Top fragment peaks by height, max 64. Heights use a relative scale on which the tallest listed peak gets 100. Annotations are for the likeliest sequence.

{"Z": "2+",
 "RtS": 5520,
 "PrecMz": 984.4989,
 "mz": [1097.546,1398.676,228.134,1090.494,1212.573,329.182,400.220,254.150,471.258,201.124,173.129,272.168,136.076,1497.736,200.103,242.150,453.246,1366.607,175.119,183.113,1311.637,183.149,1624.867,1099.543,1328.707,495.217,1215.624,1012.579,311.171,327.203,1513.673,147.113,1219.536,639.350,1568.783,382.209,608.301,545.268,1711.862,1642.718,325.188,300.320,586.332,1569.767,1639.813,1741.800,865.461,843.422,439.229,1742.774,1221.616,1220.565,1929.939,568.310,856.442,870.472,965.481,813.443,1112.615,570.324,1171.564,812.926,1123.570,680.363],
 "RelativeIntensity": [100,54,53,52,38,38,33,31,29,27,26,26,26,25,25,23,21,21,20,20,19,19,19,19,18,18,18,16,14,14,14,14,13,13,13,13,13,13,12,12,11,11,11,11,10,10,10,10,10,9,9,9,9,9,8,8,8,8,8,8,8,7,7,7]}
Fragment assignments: 1097.546 is y9 | 1398.676 is y12 | 1212.573 is y10 | 329.182 is b3 | 400.220 is b4 | 471.258 is b5 | 201.124 is b2 | 173.129 is a2 | 136.076 is immonium Y | 1497.736 is y13 | 200.103 is internal QA | 242.150 is internal IQ | 453.246 is b5-H2O | 175.119 is y1 | 183.113 is b2-H2O | 1311.637 is y11 | 311.171 is b3-H2O | 639.350 is b7-H2O | 1568.783 is y14 | 382.209 is b4-H2O | 1639.813 is y15 | 570.324 is b6
Candidates, best first:
1. SIQAAVSVDPFYEMLAAR (prob. 99%)
Precursor error: +0.5 ppm | Explained intensity: 49% | Cleavages seen: 9 of 17 | Source protein: Cytohesin-2 (Cyth2, P63034) | Taxon: Mus musculus
Looks chimeric with: VQVEFFEPFWDSGEPR [z=2] - 228.134 is b2 | 327.203 is b3 | 545.268 is y5 | 1090.494 is y9 | 1219.536 is y10 | 1366.607 is y11 | 1513.673 is y12 | 1642.718 is y13

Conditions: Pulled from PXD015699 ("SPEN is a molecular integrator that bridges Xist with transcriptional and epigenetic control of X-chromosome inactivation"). Organism of origin: Mus musculus. Sample conditions: material: nuclear extract; extract: GFP-trap immunoprecipitate. Proteins were cut into peptides with trypsin. Acquired on Q Exactive HF-X with HCD.